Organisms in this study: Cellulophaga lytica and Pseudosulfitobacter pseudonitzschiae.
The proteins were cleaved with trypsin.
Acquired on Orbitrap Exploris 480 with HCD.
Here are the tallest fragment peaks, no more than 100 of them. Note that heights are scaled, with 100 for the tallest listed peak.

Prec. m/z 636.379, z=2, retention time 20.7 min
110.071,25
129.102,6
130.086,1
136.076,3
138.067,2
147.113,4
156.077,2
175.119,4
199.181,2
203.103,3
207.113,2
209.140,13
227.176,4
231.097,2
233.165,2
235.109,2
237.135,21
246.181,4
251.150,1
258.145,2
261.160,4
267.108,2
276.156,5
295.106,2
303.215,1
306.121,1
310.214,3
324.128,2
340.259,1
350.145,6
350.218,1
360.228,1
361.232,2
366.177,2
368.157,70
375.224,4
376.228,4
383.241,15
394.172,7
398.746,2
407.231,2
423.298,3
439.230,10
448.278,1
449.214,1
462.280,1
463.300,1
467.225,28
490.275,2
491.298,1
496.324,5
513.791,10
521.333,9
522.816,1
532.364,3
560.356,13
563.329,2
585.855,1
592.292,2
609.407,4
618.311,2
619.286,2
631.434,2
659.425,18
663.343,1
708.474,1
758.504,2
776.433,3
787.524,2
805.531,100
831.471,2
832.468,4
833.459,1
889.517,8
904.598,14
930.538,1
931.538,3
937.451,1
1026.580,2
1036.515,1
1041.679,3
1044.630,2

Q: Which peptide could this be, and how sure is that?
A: TEHVPVLIHVK
Match confidence: high

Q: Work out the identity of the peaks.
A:
m/z 110.071: H immonium
m/z 129.102: y1-H2O
m/z 130.086: y1-NH3
m/z 147.113: y1
m/z 199.181: int LI-CO
m/z 203.103: a2
m/z 209.140: int HV-CO
m/z 227.176: int LI
m/z 231.097: b2
m/z 237.135: int HV
m/z 246.181: y2
m/z 251.150: int IH
m/z 267.108: int EH
m/z 310.214: int PVL
m/z 350.145: b3-H2O
m/z 350.218: int IHV
m/z 366.177: int EHV
m/z 368.157: b3
m/z 383.241: y3
m/z 423.298: int PVLI
m/z 439.230: a4
m/z 449.214: b4-H2O
m/z 463.300: int VLIH
m/z 467.225: b4
m/z 496.324: y4
m/z 513.791: b9²⁺
m/z 521.333: y9²⁺
m/z 560.356: int PVLIH
m/z 563.329: b10²⁺
m/z 585.855: y10²⁺
m/z 609.407: y5
m/z 659.425: int PVLIHV
m/z 663.343: b6
m/z 708.474: y6
m/z 776.433: b7
m/z 805.531: y7
m/z 889.517: b8
m/z 904.598: y8
m/z 1026.580: b9

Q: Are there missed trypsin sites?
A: Zero missed sites.